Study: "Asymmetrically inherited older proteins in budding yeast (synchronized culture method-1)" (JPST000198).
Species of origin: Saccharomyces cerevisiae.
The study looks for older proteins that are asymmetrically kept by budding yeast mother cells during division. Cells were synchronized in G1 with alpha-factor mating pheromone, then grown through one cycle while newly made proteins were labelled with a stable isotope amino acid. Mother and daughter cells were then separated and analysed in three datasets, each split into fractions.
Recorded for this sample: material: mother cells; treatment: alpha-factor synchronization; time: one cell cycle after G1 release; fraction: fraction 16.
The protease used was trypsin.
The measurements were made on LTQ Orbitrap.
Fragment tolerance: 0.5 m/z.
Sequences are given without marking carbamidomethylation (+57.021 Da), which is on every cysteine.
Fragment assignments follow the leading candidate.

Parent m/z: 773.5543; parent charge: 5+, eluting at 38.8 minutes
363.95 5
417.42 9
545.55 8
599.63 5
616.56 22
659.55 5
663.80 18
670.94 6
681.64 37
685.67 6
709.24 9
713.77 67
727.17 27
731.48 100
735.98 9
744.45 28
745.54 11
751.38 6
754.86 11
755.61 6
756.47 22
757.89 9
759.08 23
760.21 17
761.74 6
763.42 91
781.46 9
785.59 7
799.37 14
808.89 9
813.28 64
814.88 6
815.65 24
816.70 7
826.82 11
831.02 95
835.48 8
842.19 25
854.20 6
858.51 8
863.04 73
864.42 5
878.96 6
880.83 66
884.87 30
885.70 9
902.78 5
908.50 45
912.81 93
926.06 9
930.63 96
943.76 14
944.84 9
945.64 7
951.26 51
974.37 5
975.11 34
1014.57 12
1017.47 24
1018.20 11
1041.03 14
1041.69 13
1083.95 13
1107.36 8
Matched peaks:
ion	m/z
y4	417.42
y5	545.55
y6	616.56
b11++	670.94
b17+++	713.77
y7	744.45
y7 13C	745.54
b19+++ or y15++	799.37
y8	815.65
y8 13C	816.70
b20+++ or y22+++	842.19
b21+++	884.87
b22+++	908.50
y9	943.76
y9 13C	944.84
y10	1014.57
b27+++	1083.95
Best hit: NHQYSSPDHHHHYNQQQQQQQAQAQAQAQAQAK, good, 90%
Modifications: none | Formula: C160H235N59O55 | Theoretical neutral mass: 3862.7406 Da | Error: -1.4 ppm | Cleavages seen: 11 of 32 | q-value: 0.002 | Neutral mass: 3862.735 Da | Order not fixed by the main ion series: N1-H11, H12-Q17, A30-K33